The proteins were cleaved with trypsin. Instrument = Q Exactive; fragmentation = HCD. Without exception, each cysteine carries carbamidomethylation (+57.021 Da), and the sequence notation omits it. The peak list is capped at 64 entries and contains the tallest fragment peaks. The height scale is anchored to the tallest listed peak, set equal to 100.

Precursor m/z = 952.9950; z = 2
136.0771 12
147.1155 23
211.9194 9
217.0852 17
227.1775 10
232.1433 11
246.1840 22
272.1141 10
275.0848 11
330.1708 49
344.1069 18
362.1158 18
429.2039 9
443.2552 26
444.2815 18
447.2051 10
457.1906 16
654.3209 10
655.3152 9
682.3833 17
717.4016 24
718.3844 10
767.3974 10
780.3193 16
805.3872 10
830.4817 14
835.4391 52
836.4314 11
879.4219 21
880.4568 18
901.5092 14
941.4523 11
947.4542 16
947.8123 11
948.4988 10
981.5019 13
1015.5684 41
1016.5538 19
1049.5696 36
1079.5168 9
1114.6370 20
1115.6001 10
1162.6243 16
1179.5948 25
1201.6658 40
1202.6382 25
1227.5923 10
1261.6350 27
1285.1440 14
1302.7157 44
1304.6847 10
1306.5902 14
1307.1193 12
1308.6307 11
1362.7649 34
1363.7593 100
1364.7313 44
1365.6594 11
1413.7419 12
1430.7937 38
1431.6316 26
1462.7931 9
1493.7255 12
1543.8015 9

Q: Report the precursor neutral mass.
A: 1903.975 Da. Working: subtract the proton mass 1.00728 from the m/z, then multiply by 2.

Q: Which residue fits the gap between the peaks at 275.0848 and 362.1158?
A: Taking the difference yields 87.0310, in agreement with serine (S), residue mass 87.0320.

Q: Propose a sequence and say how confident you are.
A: CGGSIQTSVNALSADVLGR
Estimated probability: 99%

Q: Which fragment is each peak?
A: 232.1433 = y2, 275.0848 = b3, 344.1069 = b4-H2O, 362.1158 = b4, 457.1906 = b5-H2O, 717.4016 = y7, 830.4817 = y8, 901.5092 = y9, 1015.5684 = y10, 1114.6370 = y11, 1201.6658 = y12, 1302.7157 = y13, 1413.7419 = y14-NH3, 1430.7937 = y14

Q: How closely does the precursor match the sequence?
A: The m/z calculates to 952.9784, so the error is +17.5 ppm.

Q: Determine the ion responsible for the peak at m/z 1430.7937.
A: The annotation at m/z 1430.7937 is y14, which stands for the last 14 residues (QTSVNALSADVLGR), charge 1+.

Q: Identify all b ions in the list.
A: b3 and b4.

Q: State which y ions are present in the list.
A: y2, y7, y8, y9, y10, y11, y12, y13 and y14.